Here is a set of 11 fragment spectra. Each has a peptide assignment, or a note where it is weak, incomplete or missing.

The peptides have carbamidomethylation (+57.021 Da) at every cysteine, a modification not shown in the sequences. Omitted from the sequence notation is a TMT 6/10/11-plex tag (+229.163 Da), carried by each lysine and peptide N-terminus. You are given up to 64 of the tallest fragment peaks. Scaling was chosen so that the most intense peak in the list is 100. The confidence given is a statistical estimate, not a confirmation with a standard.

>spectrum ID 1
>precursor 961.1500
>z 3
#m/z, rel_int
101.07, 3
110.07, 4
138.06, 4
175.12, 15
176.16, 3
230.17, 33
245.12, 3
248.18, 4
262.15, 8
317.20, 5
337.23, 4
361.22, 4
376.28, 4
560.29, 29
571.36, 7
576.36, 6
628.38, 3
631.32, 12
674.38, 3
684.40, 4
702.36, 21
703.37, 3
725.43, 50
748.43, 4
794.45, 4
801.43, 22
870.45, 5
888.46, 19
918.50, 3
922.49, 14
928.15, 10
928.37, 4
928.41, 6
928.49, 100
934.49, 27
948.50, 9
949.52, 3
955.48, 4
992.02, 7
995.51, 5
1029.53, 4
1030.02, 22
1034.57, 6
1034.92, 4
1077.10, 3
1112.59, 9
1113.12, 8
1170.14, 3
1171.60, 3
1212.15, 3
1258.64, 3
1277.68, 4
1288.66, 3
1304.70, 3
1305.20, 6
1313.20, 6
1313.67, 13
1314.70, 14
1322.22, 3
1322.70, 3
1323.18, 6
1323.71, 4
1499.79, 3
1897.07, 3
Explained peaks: 175.12: y(1) +R, 262.15: y(2) +S, 361.22: y(3) +V, 571.36: y(5) +PI, 628.38: y(6) +G, 725.43: y(7) +P, 317.20: b(1) +S, 560.29: b(3) +QD, 631.32: b(4) +A, 702.36: b(5) +A, 801.43: b(6) +V, 888.46: b(7) +S, 995.51: b(15)^2, 245.12: y(2)-NH3, 794.45: y(8)-H3PO4, 576.36: y(9)-H3PO4^2, 684.40: y(11)-H3PO4^2, 948.50: y(16)-H3PO4^2, 992.02: y(17)-H3PO4^2, 1112.59: y(20)-H3PO4^2, 870.45: b(7)-H2O, 1030.02: b(16)-H3PO4^2, 928.49: p-H3PO4^3, 101.07: imm Q, 230.17: whole tag
Peptide: SQDAAVSPSSEQSEKS[+79.9663]PGPIVSR
Match confidence: 99%

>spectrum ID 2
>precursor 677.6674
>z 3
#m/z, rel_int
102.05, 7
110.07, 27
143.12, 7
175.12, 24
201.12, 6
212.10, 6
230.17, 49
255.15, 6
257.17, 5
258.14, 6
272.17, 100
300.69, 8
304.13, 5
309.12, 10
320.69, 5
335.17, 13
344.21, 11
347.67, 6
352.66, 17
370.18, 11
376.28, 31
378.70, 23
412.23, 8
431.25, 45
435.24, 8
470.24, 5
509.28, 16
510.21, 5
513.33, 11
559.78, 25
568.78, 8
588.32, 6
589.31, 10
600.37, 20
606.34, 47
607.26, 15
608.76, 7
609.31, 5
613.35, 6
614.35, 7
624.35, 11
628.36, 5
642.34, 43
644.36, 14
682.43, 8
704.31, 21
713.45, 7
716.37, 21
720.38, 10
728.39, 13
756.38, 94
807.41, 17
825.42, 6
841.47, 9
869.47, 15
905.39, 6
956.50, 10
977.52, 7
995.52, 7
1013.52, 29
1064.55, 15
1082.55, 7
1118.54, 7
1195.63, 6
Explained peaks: 175.12: y(1) +R, 272.17: y(2) +P, 510.21: y(4) +GT[+79.9663], 607.26: y(5) +P, 304.13: y(5)^2, 704.31: y(6) +P, 352.66: y(6)^2, 905.39: y(8) +SN, 344.21: b(1) +N, 431.25: b(2) +S, 642.34: b(4) +PN, 756.38: b(5) +N, 869.47: b(6) +I, 956.50: b(7) +S, 1013.52: b(8) +G, 255.15: y(2)-NH3, 412.23: y(4)-H3PO4, 509.28: y(5)-H3PO4, 606.34: y(6)-H3PO4, 720.38: y(7)-H3PO4, 807.41: y(8)-H3PO4, 977.52: y(10)-H3PO4, 1064.55: y(11)-H3PO4, 995.52: b(8)-H2O, 1195.63: b(10)-H2O, 614.35: a(4), 728.39: a(5), 841.47: a(6), 201.12: IS internal, 212.10: PN internal, 258.14: ISG internal, 230.17: whole tag
Peptide: NSPNNISGISNPPGT[+79.9663]PR
Match confidence: 99%

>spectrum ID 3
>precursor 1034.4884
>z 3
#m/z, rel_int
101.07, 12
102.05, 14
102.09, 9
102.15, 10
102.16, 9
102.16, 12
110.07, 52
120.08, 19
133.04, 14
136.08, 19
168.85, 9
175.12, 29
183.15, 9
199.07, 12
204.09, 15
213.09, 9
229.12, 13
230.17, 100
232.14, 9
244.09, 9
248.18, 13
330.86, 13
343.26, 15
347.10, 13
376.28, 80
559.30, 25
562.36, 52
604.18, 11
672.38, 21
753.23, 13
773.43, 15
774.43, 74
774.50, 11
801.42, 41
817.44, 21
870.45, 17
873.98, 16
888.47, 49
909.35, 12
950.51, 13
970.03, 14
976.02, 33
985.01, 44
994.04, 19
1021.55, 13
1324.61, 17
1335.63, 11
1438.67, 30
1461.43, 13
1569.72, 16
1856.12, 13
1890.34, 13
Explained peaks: 376.28: y(1) +K, 562.36: y(2) +W, 774.43: y(4) +PD, 559.30: b(3) +AEE, 672.38: b(4) +L, 801.42: b(5) +E, 888.47: b(6) +S, 1324.61: b(9) +FCE, 870.45: b(6)-H2O, 773.43: a(5), 244.09: EGG internal, 347.10: CEG internal, 102.05: imm E, 120.08: imm F, 133.04: imm C(cam), 230.17: whole tag
Peptide: AEELESFCEGGMLDSDTLNPDWK
Match confidence: 90%

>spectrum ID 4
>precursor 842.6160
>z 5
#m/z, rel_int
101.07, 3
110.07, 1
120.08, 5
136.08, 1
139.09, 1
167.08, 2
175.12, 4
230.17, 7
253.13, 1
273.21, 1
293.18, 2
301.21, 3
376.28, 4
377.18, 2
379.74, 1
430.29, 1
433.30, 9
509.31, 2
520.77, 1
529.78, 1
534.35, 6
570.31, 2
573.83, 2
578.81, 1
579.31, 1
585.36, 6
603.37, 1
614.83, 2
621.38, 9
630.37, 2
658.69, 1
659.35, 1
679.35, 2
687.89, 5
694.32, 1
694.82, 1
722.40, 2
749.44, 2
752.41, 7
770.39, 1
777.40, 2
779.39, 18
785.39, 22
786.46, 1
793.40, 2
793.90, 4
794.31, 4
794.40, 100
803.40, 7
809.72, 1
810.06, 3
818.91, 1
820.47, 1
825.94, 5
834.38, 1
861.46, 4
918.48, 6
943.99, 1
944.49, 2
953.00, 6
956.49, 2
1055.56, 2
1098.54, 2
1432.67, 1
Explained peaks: 376.28: y(1) +K, 433.30: y(2) +G, 534.35: y(3) +T, 621.38: y(4) +S, 749.44: y(5) +Q, 820.47: y(6) +A, 301.21: b(1) +A, 509.31: b(5)^2, 573.83: b(6)^2 +E, 630.37: b(7)^2 +I, 687.89: b(8)^2 +D, 752.41: b(9)^2 +E, 825.94: b(10)^2 +F, 861.46: b(11)^2 +A, 918.48: b(12)^2 +N, 603.37: y(4)-H2O, 953.00: b(13)-H3PO4^2, 273.21: a(1), 101.07: imm Q, 120.08: imm F, 230.17: whole tag
Peptide: APFKDEIDEFANS[+79.9663]PPEDKEDSMEAQSTGK
Match confidence: 95%

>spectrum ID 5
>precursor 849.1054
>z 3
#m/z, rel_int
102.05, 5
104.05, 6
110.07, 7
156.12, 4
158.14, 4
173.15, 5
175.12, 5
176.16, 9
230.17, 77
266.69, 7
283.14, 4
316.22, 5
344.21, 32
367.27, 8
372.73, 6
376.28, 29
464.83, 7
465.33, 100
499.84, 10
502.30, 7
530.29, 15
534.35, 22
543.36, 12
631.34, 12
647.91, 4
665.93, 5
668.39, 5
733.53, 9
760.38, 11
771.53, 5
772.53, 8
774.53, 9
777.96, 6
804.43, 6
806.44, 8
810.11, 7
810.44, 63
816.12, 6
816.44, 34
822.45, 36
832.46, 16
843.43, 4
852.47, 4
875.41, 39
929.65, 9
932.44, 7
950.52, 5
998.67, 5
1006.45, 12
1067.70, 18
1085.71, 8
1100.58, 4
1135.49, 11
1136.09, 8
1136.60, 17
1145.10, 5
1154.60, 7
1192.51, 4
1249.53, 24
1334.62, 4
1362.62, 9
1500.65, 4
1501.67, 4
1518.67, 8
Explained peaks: 376.28: y(1) +K, 733.53: y(2) +K, 367.27: y(2)^2, 929.65: y(4) +PV, 465.33: y(4)^2, 344.21: b(1) +N, 530.29: b(2) +W, 631.34: b(3) +T, 760.38: b(4) +E, 875.41: b(5) +D, 1006.45: b(6) +M, 1135.49: b(7) +E, 1192.51: b(8) +G, 1249.53: b(9) +G, 1362.62: b(10) +I, 998.67: y(5)-H3PO4, 499.84: y(5)-H3PO4^2, 1085.71: y(6)-H3PO4, 543.36: y(6)-H3PO4^2, 668.39: y(8)-H2O^2, 1518.67: b(12)-H3PO4, 316.22: a(1), 502.30: a(2), 1334.62: a(10), 816.44: p-H3PO4^3, 843.43: p-NH3^3, 102.05: imm E, 104.05: imm M, 230.17: whole tag
Peptide: NWTEDMEGGISS[+79.9663]PVKK
Match confidence: 99%

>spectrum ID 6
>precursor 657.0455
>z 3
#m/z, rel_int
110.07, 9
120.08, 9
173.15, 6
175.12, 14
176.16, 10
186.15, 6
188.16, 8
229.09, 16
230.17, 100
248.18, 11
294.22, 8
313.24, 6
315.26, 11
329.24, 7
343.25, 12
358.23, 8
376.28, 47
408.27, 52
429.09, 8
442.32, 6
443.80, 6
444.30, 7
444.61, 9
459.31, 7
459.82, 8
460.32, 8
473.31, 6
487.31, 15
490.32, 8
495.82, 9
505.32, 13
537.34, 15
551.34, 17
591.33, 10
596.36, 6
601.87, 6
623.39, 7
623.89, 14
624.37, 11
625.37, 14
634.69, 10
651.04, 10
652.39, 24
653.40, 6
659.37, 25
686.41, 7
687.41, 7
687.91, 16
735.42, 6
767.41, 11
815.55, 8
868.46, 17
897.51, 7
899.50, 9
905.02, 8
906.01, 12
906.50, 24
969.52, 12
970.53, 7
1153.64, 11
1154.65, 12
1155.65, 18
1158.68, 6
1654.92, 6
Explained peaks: 376.28: y(1) +K, 505.32: y(2) +E, 652.39: y(3) +F, 767.41: y(4) +D, 868.46: y(5) +T, 294.22: b(1)^2 +K, 408.27: b(3)^2 +ID, 487.31: b(5)^2 +AS, 551.34: b(6)^2 +Q, 601.87: b(7)^2 +T, 659.37: b(8)^2 +D, 651.04: p-H2O^3, 120.08: imm F, 230.17: whole tag
Peptide: KIDASQTDFEK
Match confidence: 99%

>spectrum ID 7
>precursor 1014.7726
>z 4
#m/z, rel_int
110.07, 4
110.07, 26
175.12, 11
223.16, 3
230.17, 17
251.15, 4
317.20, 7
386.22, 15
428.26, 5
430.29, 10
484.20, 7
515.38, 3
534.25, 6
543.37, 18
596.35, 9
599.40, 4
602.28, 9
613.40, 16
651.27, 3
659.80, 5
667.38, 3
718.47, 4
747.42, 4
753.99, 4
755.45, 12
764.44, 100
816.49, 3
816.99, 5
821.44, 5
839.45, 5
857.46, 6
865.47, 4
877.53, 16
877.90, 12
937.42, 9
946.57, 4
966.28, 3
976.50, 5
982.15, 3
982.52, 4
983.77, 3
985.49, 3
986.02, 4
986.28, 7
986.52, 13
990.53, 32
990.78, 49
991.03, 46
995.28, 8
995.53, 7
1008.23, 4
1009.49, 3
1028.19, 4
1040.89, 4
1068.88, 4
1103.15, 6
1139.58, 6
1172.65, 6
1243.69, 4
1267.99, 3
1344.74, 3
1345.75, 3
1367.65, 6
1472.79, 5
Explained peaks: 175.12: y(1) +R, 428.26: y(4) +PVG, 596.35: y(6) +PA, 667.38: y(7) +A, 764.44: y(8) +P, 877.53: y(9) +L, 1172.65: y(12) +SAH, 1243.69: y(13) +A, 1344.74: y(14) +T, 1472.79: y(15) +Q, 317.20: b(1) +S, 484.20: b(2) +S[+79.9663], 937.42: b(6), 747.42: y(8)-NH3, 386.22: b(2)-H3PO4, 839.45: b(6)-H3PO4, 865.47: b(11)-H3PO4^2, 110.07: imm H, 230.17: whole tag, 1345.75: y(14) iso1
Peptide: SS[+79.9663]PQLDPLRKS[+79.9663]PTMEQAVQTASAHLPAPAPVGR
Match confidence: 85%
Next best: something else - 15%

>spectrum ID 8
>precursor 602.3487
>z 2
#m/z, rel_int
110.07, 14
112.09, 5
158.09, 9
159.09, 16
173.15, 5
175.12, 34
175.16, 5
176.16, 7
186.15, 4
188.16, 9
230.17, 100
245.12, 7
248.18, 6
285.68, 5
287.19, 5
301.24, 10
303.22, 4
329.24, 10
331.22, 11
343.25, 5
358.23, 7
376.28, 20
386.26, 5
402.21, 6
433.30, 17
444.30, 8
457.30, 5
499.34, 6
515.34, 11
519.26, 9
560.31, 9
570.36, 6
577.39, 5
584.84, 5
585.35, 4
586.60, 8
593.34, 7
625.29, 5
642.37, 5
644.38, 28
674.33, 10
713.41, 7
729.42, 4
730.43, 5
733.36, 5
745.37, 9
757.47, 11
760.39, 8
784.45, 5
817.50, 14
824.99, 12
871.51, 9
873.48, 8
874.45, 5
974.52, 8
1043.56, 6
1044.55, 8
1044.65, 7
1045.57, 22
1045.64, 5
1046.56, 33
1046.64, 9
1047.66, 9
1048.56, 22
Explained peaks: 175.12: y(1) +R, 560.31: y(5), 760.39: y(7) +AE, 873.48: y(8) +L, 331.22: b(1) +T, 444.30: b(2) +L, 515.34: b(3) +A, 644.38: b(4) +E, 757.47: b(5) +I, 871.51: b(6) +N, 158.09: y(1)-NH3, 245.12: y(2)-NH3, 303.22: a(1), 593.34: p-H2O^2, 112.09: imm R-NH3, 230.17: whole tag
Peptide: TLAEINASR
Match confidence: 99%

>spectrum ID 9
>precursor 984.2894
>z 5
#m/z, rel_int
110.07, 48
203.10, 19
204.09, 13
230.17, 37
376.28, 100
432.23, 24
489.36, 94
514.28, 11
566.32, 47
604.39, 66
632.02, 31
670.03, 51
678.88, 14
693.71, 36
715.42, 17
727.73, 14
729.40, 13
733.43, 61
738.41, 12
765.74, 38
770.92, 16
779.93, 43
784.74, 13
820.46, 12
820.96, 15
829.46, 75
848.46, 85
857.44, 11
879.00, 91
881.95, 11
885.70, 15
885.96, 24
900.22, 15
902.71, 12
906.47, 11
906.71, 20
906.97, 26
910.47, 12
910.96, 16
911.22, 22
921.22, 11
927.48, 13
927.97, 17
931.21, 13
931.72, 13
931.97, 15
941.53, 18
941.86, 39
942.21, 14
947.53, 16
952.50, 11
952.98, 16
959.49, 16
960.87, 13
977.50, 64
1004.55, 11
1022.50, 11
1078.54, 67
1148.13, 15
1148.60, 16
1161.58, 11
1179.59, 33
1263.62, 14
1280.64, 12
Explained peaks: 376.28: y(1) +K, 489.36: y(2) +L, 604.39: y(3) +D, 733.43: y(4) +E, 848.46: y(5) +D, 977.50: y(6) +E, 1078.54: y(7) +T, 1179.59: y(8) +T, 1280.64: y(9) +T, 432.23: b(2) +SD, 566.32: b(7)^2, 678.88: b(9)^2 +PQ, 729.40: b(10)^2 +T, 779.93: b(11)^2 +T, 829.46: b(12)^2 +V, 879.00: b(13)^2 +V, 947.53: b(14)^2 +H, 632.02: b(14)^3, 1004.55: b(15)^2 +N, 670.03: b(15)^3, 693.71: b(16)^3 +A, 765.74: b(18)^3 +TD, 784.74: b(19)^3 +G, 941.53: b(21)^3 +IK, 715.42: y(4)-H2O, 959.49: y(6)-H2O, 1161.58: y(8)-H2O, 1263.62: y(9)-NH3, 770.92: b(11)-H2O^2, 820.46: b(12)-H2O^2, 203.10: TT internal, 110.07: imm H, 230.17: whole tag, 820.96: b(12)-H2O^2 iso1, 941.86: b(21)^3 iso1
Peptide: SDGGVKEPQTTVVHNATDGIKGS[+79.9663]TESCNTTTEDEDLK
Match confidence: 30%
Next best: SDGGVKEPQTTVVHNATDGIKGSTES[+79.9663]CNTTTEDEDLK - 30%; SDGGVKEPQTTVVHNAT[+79.9663]DGIKGSTESCNTTTEDEDLK - 20%; SDGGVKEPQTTVVHNATDGIKGST[+79.9663]ESCNTTTEDEDLK - 15%

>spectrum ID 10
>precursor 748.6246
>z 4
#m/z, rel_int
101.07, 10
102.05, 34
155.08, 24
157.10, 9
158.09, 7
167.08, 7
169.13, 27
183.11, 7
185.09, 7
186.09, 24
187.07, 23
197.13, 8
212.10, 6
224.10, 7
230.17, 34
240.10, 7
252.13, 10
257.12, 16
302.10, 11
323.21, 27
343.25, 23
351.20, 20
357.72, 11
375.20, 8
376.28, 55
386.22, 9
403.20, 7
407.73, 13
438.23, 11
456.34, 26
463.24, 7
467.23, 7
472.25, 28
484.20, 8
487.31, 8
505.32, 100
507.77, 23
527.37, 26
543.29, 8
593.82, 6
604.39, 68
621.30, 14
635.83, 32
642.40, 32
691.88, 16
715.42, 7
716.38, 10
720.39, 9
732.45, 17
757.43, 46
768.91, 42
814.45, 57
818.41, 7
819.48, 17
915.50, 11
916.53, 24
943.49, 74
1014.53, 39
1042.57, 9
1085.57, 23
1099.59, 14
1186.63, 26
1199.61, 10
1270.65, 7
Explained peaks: 376.28: y(1) +K, 505.32: y(2) +E, 604.39: y(3) +V, 732.45: y(4) +Q, 819.48: y(5) +S, 916.53: y(6) +P, 343.25: b(1) +I, 456.34: b(2) +I, 527.37: b(3) +A, 642.40: b(4) +D, 757.43: b(5) +D, 814.45: b(6) +G, 943.49: b(7) +E, 1014.53: b(8) +A, 1085.57: b(9) +A, 1199.61: b(10) +N, 1270.65: b(11) +A, 487.31: y(2)-H2O, 715.42: y(4)-NH3, 357.72: y(4)-H2O^2, 1042.57: y(8)-H3PO4, 1099.59: y(9)-H3PO4, 1186.63: y(10)-H3PO4, 593.82: y(10)-H3PO4^2, 691.88: y(12)-H3PO4^2, 720.39: y(13)-H3PO4^2, 768.91: y(14)-H3PO4^2, 915.50: a(7), 155.08: PG internal, 157.10: SP-CO internal, 158.09: AN-CO internal, 167.08: SP-H2O internal, 169.13: PV-CO internal, 185.09: SP internal, 186.09: AN internal, 187.07: AD internal, 197.13: PV internal, 252.13: PGP internal, 257.12: AAN internal, 302.10: ADD internal, 351.20: PGPV internal, 438.23: PGPVS internal, 101.07: imm Q, 102.05: imm E, 230.17: whole tag
Peptide: IIADDGEAANASPGPVSGGS[+79.9663]PSQVEK
Match confidence: 98%

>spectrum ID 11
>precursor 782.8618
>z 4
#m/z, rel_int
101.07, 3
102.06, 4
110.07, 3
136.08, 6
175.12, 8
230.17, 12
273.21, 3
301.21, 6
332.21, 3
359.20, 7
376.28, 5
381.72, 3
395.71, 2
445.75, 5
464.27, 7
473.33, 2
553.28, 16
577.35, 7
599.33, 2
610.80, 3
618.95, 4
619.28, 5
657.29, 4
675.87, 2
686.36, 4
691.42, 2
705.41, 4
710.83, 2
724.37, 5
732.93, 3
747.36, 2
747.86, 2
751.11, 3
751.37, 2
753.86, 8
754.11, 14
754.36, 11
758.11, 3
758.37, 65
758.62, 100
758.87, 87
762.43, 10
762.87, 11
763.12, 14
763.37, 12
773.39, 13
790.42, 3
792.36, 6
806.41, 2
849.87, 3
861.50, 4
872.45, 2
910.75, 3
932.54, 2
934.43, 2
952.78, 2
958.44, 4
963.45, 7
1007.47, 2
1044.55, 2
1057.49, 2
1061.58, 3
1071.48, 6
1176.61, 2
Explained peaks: 175.12: y(1) +R, 359.20: y(3) +PS, 790.42: y(7), 395.71: y(7)^2, 553.28: y(10)^2 +SEV, 610.80: y(11)^2 +D, 301.21: b(1) +A, 464.27: b(2) +Y, 577.35: b(3) +L, 705.41: b(4) +Q, 762.43: b(5) +G, 861.50: b(6) +V, 932.54: b(7) +A, 1061.58: b(8) +E, 1176.61: b(9) +D, 724.37: b(11)^2 +RD, 599.33: y(5)-NH3, 686.36: y(6)-NH3, 773.39: y(7)-NH3, 872.45: y(8)-NH3, 710.83: y(13)-H3PO4^2, 792.36: y(14)-H3PO4^2, 849.87: y(15)-H3PO4^2, 1044.55: b(8)-NH3, 963.45: b(15)-H3PO4^2, 1071.48: b(17)-H3PO4^2, 273.21: a(1), 758.37: p-H3PO4^4, 101.07: imm Q, 102.06: imm E, 136.08: imm Y, 230.17: whole tag, 758.62: p-H3PO4^4 iso1, 758.87: p-H3PO4^4 iso2
Peptide: AYLQGVAEDRDYMS[+79.9663]DSEVSSTRPSR
Match confidence: 99%

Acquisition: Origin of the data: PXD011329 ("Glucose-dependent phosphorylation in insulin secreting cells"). Sample from Rattus norvegicus. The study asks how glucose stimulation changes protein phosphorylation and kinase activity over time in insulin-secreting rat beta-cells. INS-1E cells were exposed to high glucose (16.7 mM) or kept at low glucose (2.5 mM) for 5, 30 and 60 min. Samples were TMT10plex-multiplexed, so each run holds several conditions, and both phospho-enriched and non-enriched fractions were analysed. Digestion enzyme: trypsin. Acquisition was done on LTQ Orbitrap Elite.